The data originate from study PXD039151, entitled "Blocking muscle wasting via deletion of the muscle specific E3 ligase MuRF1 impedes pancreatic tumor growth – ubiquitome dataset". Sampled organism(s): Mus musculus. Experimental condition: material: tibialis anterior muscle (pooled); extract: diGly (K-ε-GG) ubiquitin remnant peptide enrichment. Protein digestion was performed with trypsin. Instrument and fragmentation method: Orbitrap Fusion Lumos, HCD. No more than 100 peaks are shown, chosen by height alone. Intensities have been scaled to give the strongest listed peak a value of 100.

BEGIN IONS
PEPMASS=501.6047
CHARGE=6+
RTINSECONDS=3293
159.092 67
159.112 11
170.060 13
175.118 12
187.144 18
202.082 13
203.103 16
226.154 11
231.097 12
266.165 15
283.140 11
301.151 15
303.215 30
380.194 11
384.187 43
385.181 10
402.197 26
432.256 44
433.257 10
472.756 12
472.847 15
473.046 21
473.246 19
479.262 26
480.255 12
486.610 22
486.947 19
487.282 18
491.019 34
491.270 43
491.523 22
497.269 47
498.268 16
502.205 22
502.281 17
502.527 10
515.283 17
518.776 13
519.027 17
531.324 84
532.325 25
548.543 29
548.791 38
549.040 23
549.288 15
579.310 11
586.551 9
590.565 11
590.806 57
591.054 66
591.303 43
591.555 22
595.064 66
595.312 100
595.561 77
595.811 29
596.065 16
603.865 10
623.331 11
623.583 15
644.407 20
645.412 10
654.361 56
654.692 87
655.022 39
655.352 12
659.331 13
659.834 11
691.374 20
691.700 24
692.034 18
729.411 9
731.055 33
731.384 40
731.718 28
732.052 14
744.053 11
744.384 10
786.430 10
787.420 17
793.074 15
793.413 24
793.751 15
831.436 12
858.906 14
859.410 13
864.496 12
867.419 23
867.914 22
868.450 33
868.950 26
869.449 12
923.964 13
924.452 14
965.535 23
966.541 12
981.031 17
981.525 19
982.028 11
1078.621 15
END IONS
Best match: NSVTLIWTEPKYDGGHKLTGYIVEKR
Assignment confidence: secure
Alternative assignments: none
Mods: none
Elemental formula: C137H214N36O40
Calculated mass: 3003.5818 Da
Matched intensity: 47%
Bonds covered: 18 of 25
Peak identities: imm. W 159.09, y(1) 175.12, b(2) 202.08, y(4)++ 266.17, b(3)-H2O 283.14, b(3) 301.15, y(2) 303.22, b(4)-H2O 384.19, b(4) 402.20, y(3) 432.26, y(3) isotope 433.26, y(13)+++ 486.61, y(13)+++ isotope 486.95, y(13)+++ 2nd isotope 487.28, b(5)-H2O 497.27, b(5)-H2O isotope 498.27, b(5) 515.28, y(4) 531.32, y(4) isotope 532.33, y(15)+++ 579.31, y(10)++ 603.87, y(5) 644.41, y(5) isotope 645.41, y(17)+++ 654.36, y(17)+++ isotope 654.69, y(17)+++ 2nd isotope 655.02, y(17)+++ 3rd isotope 655.35, y(13)++ 729.41, y(19)+++ 731.06, y(19)+++ isotope 731.38, y(19)+++ 2nd isotope 731.72, y(19)+++ 3rd isotope 732.05, y(20)+++ 793.07, y(20)+++ isotope 793.41, y(20)+++ 2nd isotope 793.75, y(7) 864.50, y(15)++ 868.45, y(15)++ isotope 868.95, y(15)++ 2nd isotope 869.45, y(8) 965.54, y(8) isotope 966.54, y(17)++ 981.03, y(17)++ isotope 981.53, y(17)++ 2nd isotope 982.03, y(9) 1078.62